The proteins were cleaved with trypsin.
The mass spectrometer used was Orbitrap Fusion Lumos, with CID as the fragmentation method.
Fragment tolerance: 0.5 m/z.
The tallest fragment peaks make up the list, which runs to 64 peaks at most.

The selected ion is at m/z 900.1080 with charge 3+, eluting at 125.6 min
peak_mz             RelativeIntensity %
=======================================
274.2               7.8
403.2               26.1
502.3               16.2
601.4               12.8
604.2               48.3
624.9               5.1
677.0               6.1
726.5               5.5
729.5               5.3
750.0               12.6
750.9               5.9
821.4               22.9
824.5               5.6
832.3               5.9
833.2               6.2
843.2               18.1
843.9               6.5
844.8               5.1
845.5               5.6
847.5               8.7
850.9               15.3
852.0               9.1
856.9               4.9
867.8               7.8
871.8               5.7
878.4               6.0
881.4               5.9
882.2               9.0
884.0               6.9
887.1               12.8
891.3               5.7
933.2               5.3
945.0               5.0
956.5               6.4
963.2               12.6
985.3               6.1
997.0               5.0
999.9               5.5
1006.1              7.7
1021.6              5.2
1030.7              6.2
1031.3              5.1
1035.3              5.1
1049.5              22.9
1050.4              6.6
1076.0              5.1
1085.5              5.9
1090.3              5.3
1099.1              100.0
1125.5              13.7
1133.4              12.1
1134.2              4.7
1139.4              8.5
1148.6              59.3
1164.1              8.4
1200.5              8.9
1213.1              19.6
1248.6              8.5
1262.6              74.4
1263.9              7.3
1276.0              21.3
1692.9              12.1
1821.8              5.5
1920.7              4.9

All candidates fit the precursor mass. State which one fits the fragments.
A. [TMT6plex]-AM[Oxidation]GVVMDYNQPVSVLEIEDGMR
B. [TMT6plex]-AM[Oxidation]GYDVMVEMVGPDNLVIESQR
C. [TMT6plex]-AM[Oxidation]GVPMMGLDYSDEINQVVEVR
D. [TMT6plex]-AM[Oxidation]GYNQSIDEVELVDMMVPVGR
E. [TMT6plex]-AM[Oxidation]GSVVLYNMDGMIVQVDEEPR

The answer is C.

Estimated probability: 95%
Ion assignments: {"274.2": "y2", "403.2": "y3", "502.3": "y4", "601.4": "y5", "604.2": "b4", "729.5": "y6", "750.0": "b12^2", "832.3": "b6", "843.2": "y7", "871.8": "b14^2", "956.5": "y8", "963.2": "b7", "985.3": "b16^2", "1049.5": "b17^2", "1085.5": "y9", "1099.1": "b18^2", "1133.4": "b9", "1134.2": "b9 M+1", "1139.4": "b19-18^2", "1148.6": "b19^2", "1200.5": "y10", "1213.1": "b20^2", "1248.6": "b10", "1262.6": "b21^2"}